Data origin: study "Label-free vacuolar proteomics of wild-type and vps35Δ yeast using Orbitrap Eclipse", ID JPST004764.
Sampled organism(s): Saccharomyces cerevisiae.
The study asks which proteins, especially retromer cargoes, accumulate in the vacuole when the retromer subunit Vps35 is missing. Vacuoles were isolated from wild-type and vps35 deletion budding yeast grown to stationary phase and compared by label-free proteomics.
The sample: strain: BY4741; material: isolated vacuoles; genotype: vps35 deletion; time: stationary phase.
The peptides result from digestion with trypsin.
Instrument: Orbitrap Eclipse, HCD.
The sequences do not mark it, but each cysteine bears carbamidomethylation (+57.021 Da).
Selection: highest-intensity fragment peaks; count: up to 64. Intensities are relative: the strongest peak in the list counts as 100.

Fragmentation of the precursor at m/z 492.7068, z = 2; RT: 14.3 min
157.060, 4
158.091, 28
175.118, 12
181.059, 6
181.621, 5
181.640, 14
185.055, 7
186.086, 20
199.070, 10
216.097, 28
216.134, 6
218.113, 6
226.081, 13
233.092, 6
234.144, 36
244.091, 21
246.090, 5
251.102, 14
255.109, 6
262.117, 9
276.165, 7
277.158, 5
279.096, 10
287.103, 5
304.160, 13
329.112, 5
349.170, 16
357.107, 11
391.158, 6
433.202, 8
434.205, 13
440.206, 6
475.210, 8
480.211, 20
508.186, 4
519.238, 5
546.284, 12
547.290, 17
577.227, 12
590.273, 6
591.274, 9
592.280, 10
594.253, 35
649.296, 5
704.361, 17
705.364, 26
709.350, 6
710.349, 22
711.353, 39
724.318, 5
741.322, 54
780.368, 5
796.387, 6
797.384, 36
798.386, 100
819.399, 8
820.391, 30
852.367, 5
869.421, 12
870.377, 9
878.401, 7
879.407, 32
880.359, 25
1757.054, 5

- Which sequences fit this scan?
  NEFNMDSK (99%)

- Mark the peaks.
  a2 at 216.097; y2-H2O at 216.134; b2-H2O at 226.081; y2 at 234.144; b2 at 244.091; y3 at 349.170; b3 at 391.158; y4 at 480.211; int(FNMD) at 508.186; y5-NH3 at 577.227; y5 at 594.253; y6 at 741.322

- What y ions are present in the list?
  y2, y3, y4, y5 and y6.

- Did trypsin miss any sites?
  No missed cleavages.

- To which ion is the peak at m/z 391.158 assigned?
  The peak at m/z 391.158 comes from b3, that is, the first 3 residues (NEF), charge 1+.

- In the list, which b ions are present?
  b2 and b3.